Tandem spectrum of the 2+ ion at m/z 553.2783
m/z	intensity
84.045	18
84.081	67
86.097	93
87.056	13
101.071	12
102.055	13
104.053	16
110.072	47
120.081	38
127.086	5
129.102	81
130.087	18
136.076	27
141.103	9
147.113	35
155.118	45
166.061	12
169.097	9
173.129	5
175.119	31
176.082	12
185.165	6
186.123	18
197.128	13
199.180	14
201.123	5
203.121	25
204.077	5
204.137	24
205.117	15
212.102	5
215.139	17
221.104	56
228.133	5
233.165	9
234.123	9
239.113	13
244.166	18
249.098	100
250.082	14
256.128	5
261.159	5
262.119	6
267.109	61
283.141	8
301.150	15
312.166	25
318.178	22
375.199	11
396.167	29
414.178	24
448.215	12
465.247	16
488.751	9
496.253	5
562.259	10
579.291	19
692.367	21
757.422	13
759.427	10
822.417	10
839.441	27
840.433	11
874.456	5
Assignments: 147.113 -> y1 +K, 204.137 -> y2 +G, 318.178 -> y3 +N, 465.247 -> y4 +F, 579.291 -> y5 +N, 692.367 -> y6 +I, 839.441 -> y7 +F, 488.751 -> y8++ +H, 267.109 -> b2 +EH, 414.178 -> b3 +F, 129.102 -> y1-H2O, 130.087 -> y1-NH3, 186.123 -> y2-H2O, 301.150 -> y3-NH3, 448.215 -> y4-NH3, 562.259 -> y5-NH3, 822.417 -> y7-NH3, 249.098 -> b2-H2O, 396.167 -> b3-H2O, 102.055 -> a1, 239.113 -> a2, 228.133 -> IN internal, 233.165 -> FI-CO internal, 234.123 -> NF-CO internal, 261.159 -> FI internal, 262.119 -> NF internal, 84.045 -> immonium E-H2O, 84.081 -> immonium K-NH3, 86.097 -> immonium L/I, 87.056 -> immonium N, 110.072 -> immonium H, 120.081 -> immonium F
Best hit: EHFINFNGK
Match probability: 90%
PTMs: none | Molecular formula: C51H72N14O14 | Precursor error: +6.1 ppm | Protein's organism: Dreissena polymorpha | Observed mass: 1104.542 Da

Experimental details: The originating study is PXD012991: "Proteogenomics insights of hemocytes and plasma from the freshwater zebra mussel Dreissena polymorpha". The biological source of the sample is Dreissena polymorpha. Digestion enzyme: trypsin. Note that the instrument was Q Exactive.